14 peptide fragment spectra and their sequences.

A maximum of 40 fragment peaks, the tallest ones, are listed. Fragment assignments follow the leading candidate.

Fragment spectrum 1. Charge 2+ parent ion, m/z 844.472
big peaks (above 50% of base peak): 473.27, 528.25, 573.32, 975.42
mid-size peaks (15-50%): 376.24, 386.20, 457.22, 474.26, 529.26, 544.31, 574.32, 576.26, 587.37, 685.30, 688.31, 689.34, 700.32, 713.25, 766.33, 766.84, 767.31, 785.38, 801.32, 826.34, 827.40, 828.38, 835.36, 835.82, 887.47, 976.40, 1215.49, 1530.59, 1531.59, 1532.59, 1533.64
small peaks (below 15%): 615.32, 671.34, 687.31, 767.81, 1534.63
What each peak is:
376.24,y(1)
975.42,y(7)
713.25,b(5)
685.30,a(5)
576.26,b(4) or y(3)
835.36,precursor-H2O²⁺
976.40,y(7)+i
ID: [TMT6plex]-ATSSHPNSTSLK[TMT6plex]
Est. probability: 0.90
Formula: C66[13C]8H124N18[15N]2O24 | Monoisotopic mass: 1686.9306 Da | Explained intensity: 21% | Precursor neutral mass: 1686.929 Da

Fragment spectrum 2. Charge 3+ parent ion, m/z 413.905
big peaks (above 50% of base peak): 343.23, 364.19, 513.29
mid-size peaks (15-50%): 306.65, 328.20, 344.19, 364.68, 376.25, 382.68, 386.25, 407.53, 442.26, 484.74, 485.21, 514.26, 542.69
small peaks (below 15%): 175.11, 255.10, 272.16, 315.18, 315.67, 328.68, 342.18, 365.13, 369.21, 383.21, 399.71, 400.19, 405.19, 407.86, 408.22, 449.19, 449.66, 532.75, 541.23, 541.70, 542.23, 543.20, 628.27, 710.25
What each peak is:
175.11,y(1)
272.16,y(2)
343.23,y(3)
442.26,y(4)
513.29,y(5)
628.27,y(6)
386.25,b(1)
306.65,b(3)²⁺
364.19,b(4)²⁺
399.71,b(5)²⁺
449.19,b(6)²⁺
484.74,b(7)²⁺
255.10,y(2)-NH3
407.86,precursor-H2O³⁺
514.26,y(5)+i
ID: [TMT6plex]-RPEDAVAPR
Est. probability: 0.99
Formula: C50[13C]4H91N16[15N]O16 | Monoisotopic mass: 1238.6934 Da | Explained intensity: 57% | Precursor neutral mass: 1238.693 Da

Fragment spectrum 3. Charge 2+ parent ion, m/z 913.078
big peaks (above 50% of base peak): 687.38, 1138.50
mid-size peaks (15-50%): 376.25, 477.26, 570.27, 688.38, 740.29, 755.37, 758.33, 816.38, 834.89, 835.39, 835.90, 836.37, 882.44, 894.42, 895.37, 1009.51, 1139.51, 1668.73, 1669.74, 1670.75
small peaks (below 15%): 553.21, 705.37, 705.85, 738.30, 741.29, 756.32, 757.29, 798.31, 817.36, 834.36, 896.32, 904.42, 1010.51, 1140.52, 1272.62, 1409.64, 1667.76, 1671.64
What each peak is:
376.25,y(1)
477.26,y(2)
687.38,y(4)
816.38,y(5)
1272.62,y(7)
705.85,y(8)²⁺
755.37,y(9)²⁺
553.21,b(3)
1009.51,b(5)
1138.50,b(6)
882.44,a(4)
688.38,y(4)+i
817.36,y(5)+i
1010.51,b(5)+i
1139.51,b(6)+i
ID: [TMT6plex]-SVHK[TMT6plex]VEPITK[TMT6plex]
Est. probability: 0.99
Formula: C75[13C]12H148N17[15N]3O21 | Monoisotopic mass: 1824.1442 Da | Explained intensity: 50% | Precursor neutral mass: 1824.141 Da

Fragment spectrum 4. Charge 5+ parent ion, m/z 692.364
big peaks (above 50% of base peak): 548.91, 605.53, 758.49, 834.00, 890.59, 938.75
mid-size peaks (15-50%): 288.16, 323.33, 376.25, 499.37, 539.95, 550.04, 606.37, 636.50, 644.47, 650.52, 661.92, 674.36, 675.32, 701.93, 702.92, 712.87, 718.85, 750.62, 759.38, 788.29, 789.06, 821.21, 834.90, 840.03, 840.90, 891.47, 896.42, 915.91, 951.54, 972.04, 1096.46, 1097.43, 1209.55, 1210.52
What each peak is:
376.25,y(1)
323.33,y(3)²⁺
644.47,y(8)²⁺
701.93,y(9)²⁺
758.49,y(10)²⁺
840.03,y(11)²⁺
896.42,y(12)²⁺
712.87,y(16)³⁺
750.62,y(17)³⁺
788.29,y(18)³⁺
821.21,y(19)³⁺
674.36,b(4)
499.37,b(7)²⁺
1096.46,b(8)
548.91,b(8)²⁺
1209.55,b(9)
605.53,b(9)²⁺
661.92,b(10)²⁺
834.00,b(14)²⁺
890.59,b(15)²⁺
972.04,b(16)²⁺
938.75,b(23)³⁺
1097.43,b(8)+i
1210.52,b(9)+i
ID: [TMT6plex]-VEESGEHVILGTGELYLDC[Carbamidomethyl]VMHDLRK[TMT6plex]
Est. probability: 0.90
Formula: C145[13C]8H247N37[15N]2O47S2 | Monoisotopic mass: 3456.7787 Da | Explained intensity: 72% | Precursor neutral mass: 3456.784 Da

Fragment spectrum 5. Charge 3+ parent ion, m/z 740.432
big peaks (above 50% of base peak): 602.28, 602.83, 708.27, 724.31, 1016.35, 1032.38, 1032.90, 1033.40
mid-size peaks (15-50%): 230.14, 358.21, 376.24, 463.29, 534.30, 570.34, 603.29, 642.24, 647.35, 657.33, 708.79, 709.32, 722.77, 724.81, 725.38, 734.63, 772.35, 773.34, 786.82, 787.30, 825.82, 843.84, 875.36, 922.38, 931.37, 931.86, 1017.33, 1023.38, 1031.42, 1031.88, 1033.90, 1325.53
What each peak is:
376.24,y(1)
463.29,y(2)
534.30,y(3)
647.35,y(4)
602.28,y(7)²⁺
724.31,y(9)²⁺
825.82,y(11)²⁺
875.36,y(12)²⁺
931.86,y(13)²⁺
358.21,b(1)
570.34,b(3)
657.33,b(4)
772.35,b(5)
1016.35,b(7)
722.77,b(9)²⁺
786.82,b(10)²⁺
843.84,b(11)²⁺
922.38,b(13)²⁺
734.63,precursor-H2O³⁺
773.34,b(5)+i
1017.33,b(7)+i
ID: [TMT6plex]-QLVSDEDK[TMT6plex]AQLASK[TMT6plex]
Est. probability: 0.99
Formula: C88[13C]12H170N21[15N]3O31 | Monoisotopic mass: 2218.2777 Da | Explained intensity: 50% | Precursor neutral mass: 2218.274 Da

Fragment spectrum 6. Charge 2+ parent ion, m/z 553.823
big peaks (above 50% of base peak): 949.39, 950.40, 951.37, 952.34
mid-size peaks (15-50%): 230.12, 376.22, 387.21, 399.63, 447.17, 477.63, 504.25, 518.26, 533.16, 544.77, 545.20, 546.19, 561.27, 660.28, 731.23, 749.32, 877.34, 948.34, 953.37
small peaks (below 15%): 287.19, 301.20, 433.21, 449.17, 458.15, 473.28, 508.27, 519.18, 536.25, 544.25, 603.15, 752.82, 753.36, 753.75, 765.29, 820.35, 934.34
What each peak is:
376.22,y(1)
504.25,y(3)
561.27,y(4)
820.35,y(6)
287.19,b(1)
546.19,b(3)
603.15,b(4)
731.23,b(6)
544.25,y(4)-NH3
518.26,a(3)
447.17,b(2) or y(2)
660.28,y(5) or b(5)
544.77,precursor-H2O²⁺
ID: [TMT6plex]-GC[Carbamidomethyl]VGGAK[TMT6plex]
Est. probability: 0.99
Formula: C41[13C]8H85N11[15N]2O13S | Monoisotopic mass: 1105.6320 Da | Explained intensity: 28% | Precursor neutral mass: 1105.631 Da

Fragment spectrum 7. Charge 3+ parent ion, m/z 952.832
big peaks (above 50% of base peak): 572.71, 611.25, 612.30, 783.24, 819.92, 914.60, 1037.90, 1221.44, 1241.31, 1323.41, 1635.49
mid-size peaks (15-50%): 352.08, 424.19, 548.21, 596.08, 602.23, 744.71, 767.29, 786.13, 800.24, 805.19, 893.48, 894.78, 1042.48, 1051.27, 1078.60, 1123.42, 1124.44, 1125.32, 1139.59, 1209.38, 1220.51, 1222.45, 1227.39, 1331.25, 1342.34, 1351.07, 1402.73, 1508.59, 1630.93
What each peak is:
352.08,y(4)²⁺
1124.44,y(10)
1221.44,y(11)
611.25,y(11)²⁺
767.29,y(14)²⁺
1037.90,y(22)²⁺
1123.42,y(25)²⁺
800.24,y(27)³⁺
783.24,b(9)
1051.27,b(13)
1209.38,b(15)
1323.41,b(17)
1635.49,b(20)
1241.31,b(30)²⁺
596.08,b(15)-H2O²⁺
1125.32,y(10)+i
1222.45,y(11)+i
ID: [TMT6plex]-GGGGPGGGGPGGGSAGGPSQPPGGGGPGIRK[TMT6plex]
Est. probability: 0.90
Formula: C114[13C]8H196N38[15N]2O39 | Monoisotopic mass: 2855.4792 Da | Explained intensity: 52% | Precursor neutral mass: 2855.474 Da

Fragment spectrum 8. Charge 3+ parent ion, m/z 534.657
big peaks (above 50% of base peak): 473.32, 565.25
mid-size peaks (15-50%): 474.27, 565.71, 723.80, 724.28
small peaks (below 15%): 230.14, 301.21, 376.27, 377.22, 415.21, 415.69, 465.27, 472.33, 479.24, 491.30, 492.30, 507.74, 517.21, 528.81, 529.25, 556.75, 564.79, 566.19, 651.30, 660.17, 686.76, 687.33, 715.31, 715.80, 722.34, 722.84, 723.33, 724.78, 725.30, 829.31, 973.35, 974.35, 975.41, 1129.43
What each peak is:
376.27,y(1)
473.32,y(2)
651.30,y(8)²⁺
301.21,b(1)
715.31,b(3)
415.21,b(4)²⁺
479.24,b(5)²⁺
507.74,b(6)²⁺
565.25,b(7)²⁺
528.81,precursor-H2O³⁺
474.27,y(2)+i
ID: [TMT6plex]-AGK[TMT6plex]NQGDPK[TMT6plex]
Est. probability: 0.99
Formula: C61[13C]12H123N16[15N]3O20 | Monoisotopic mass: 1600.9505 Da | Explained intensity: 53% | Precursor neutral mass: 1600.949 Da

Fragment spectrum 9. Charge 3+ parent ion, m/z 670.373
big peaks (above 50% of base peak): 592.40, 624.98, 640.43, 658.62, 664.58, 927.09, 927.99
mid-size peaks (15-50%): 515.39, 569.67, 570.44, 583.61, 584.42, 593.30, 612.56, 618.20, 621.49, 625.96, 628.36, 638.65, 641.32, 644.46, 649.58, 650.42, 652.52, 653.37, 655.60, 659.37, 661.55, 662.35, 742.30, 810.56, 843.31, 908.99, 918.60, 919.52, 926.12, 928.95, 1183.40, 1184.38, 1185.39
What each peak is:
742.30,y(6)
843.31,y(7)
515.39,b(5)²⁺
810.56,b(10)²⁺
612.56,b(12)³⁺
908.99,b(12)-H2O²⁺
583.61,b(11)³⁺ or b(6)²⁺
664.58,precursor-H2O³⁺
ID: [Acetyl]-AK[TMT6plex]SK[TMT6plex]NHTTHNQSR
Est. probability: 0.90
Formula: C78[13C]8H143N27[15N]2O26 | Monoisotopic mass: 2008.0968 Da | Explained intensity: 20% | Precursor neutral mass: 2008.097 Da

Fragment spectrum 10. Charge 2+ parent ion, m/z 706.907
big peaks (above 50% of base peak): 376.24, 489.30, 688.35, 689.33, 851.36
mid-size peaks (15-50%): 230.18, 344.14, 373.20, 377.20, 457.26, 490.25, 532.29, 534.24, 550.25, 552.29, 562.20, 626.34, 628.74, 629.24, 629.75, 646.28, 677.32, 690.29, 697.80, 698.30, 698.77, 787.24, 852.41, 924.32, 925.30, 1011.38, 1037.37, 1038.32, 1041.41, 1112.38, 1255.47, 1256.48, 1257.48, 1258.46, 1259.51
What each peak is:
376.24,y(1)
489.30,y(2)
626.34,y(3)
851.36,y(5)
1011.38,y(6)
1112.38,y(7)
562.20,b(3)
787.24,b(5)
924.32,b(6)
1037.37,b(7)
534.24,a(3)
697.80,precursor-H2O²⁺
377.20,y(1)+i
490.25,y(2)+i
852.41,y(5)+i
925.30,b(6)+i
1038.32,b(7)+i
ID: [TMT6plex]-ATC[Carbamidomethyl]PQHLK[TMT6plex]
Est. probability: 0.99
Formula: C56[13C]8H107N15[15N]2O16S | Monoisotopic mass: 1411.8011 Da | Explained intensity: 46% | Precursor neutral mass: 1411.799 Da

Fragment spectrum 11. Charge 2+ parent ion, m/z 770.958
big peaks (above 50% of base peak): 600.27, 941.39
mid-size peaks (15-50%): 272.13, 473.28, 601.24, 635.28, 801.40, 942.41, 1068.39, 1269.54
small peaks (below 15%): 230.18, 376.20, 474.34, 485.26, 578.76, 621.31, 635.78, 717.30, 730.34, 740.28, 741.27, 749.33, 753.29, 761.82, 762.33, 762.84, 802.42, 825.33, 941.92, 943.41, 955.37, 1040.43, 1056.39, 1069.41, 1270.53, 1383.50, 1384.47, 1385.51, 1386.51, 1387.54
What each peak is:
376.20,y(1)
473.28,y(2)
740.28,y(5)
1069.41,y(8)
600.27,y(9)²⁺
801.40,b(5)
955.37,b(7)
1068.39,b(8)
1040.43,a(8)
761.82,precursor-H2O²⁺
762.84,precursor-NH3²⁺
474.34,y(2)+i
741.27,y(5)+i
802.42,b(5)+i
ID: [TMT6plex]-IESNQPGLPK[TMT6plex]
Est. probability: 0.99
Formula: C63[13C]8H119N15[15N]2O20 | Monoisotopic mass: 1539.9026 Da | Explained intensity: 44% | Precursor neutral mass: 1539.901 Da

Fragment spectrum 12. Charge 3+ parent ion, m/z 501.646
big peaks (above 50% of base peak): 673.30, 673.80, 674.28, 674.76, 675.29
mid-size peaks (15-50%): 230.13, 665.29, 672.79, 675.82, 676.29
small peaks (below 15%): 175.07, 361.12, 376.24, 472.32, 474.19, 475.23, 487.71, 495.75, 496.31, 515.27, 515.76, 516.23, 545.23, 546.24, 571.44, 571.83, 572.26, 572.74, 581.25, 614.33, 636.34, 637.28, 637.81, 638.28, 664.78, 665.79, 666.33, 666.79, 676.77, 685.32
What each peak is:
175.07,y(1)
572.26,y(8)²⁺
361.12,b(1)
474.19,b(2)
545.23,b(3)
673.30,b(4)
665.29,b(8)²⁺
614.33,y(3)-NH3
515.27,y(7)²⁺ or y(2)-NH3
495.75,precursor-H2O³⁺
ID: [TMT6plex]-MLAQQAVK[TMT6plex]R
Est. probability: 0.90
Formula: C60[13C]8H121N17[15N]2O16S | Monoisotopic mass: 1501.9168 Da | Explained intensity: 21% | Precursor neutral mass: 1501.916 Da

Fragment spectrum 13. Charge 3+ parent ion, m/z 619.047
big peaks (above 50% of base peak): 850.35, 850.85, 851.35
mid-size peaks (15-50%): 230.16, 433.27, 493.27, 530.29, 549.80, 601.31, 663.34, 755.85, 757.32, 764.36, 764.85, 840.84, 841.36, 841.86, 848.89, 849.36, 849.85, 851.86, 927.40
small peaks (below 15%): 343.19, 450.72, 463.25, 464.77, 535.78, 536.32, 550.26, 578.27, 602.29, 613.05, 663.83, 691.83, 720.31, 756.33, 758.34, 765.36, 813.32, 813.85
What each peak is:
530.29,y(3)
720.31,y(10)²⁺
550.26,b(7)²⁺
663.34,b(9)²⁺
691.83,b(10)²⁺
756.33,y(5) or b(3)-NH3
613.05,precursor-H2O³⁺
ID: [TMT6plex]-GEK[TMT6plex]GDPGLIGPK[TMT6plex]
Est. probability: 0.90
Formula: C75[13C]12H146N17[15N]3O23 | Monoisotopic mass: 1854.1183 Da | Explained intensity: 12% | Precursor neutral mass: 1854.119 Da

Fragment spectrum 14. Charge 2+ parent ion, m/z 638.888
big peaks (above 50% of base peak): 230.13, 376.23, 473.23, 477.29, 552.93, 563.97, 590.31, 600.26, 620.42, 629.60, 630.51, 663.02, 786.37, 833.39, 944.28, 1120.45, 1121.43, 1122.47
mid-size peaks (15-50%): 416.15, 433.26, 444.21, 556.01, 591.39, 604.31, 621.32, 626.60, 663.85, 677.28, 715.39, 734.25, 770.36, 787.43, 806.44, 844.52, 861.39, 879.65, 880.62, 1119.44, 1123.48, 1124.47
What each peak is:
376.23,y(1)
433.26,y(2)
677.28,y(4)
806.44,y(5)
600.26,b(3)
844.52,b(5)
629.60,precursor-H2O²⁺
ID: [TMT6plex]-QLEIMGK[TMT6plex]
Est. probability: 0.95
Formula: C51[13C]8H103N11[15N]2O15S | Monoisotopic mass: 1275.7626 Da | Explained intensity: 18% | Precursor neutral mass: 1275.761 Da

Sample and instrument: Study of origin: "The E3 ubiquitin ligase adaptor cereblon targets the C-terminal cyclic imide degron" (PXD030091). The study covers Homo sapiens and Bos taurus. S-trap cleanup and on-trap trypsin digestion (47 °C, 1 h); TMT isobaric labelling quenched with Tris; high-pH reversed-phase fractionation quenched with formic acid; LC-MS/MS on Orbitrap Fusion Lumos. Experimental condition: strain: MM.1S; material: cells. The digesting enzyme was trypsin. Acquisition details: instrument Orbitrap Fusion Lumos, fragmentation CID. Fragment masses are of low resolution, good to about 0.5 m/z.